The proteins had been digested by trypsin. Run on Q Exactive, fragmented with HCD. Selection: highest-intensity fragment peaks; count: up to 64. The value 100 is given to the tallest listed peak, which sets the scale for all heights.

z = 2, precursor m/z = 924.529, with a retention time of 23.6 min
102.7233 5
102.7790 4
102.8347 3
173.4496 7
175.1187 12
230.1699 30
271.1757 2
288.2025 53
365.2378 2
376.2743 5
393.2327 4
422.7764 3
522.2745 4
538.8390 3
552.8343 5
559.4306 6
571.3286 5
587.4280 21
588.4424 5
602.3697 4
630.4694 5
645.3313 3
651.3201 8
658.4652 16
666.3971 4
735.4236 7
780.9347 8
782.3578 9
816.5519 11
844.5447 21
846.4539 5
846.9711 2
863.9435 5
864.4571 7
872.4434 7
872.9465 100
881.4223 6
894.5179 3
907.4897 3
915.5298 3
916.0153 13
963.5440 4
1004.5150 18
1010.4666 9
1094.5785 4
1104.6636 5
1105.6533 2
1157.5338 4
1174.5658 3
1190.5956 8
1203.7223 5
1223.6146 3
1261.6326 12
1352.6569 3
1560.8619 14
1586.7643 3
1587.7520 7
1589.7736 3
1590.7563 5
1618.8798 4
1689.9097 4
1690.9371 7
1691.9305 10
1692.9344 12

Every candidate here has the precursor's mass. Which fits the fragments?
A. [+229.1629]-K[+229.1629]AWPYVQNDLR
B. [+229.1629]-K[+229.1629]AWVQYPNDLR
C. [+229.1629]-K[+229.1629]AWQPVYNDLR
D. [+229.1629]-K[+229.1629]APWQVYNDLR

A: [+229.1629]-K[+229.1629]AWPYVQNDLR.

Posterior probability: 99%
Explained peaks:
175.12  y_1+
288.20  y_2+
645.33  y_5+
1004.52  y_8+
1190.60  y_9+
1261.63  y_10+
587.43  b_1+
658.47  b_2+
844.54  b_3+
1104.66  b_5+
552.83  b_5++
1203.72  b_6+
602.37  b_6++
666.40  b_7++
1560.86  b_9+
780.93  b_9++
271.18  y_2-NH3+
559.43  a_1+
630.47  a_2+
816.55  a_3+
915.53  p-H2O++
916.02  p-NH3++
230.17  whole tag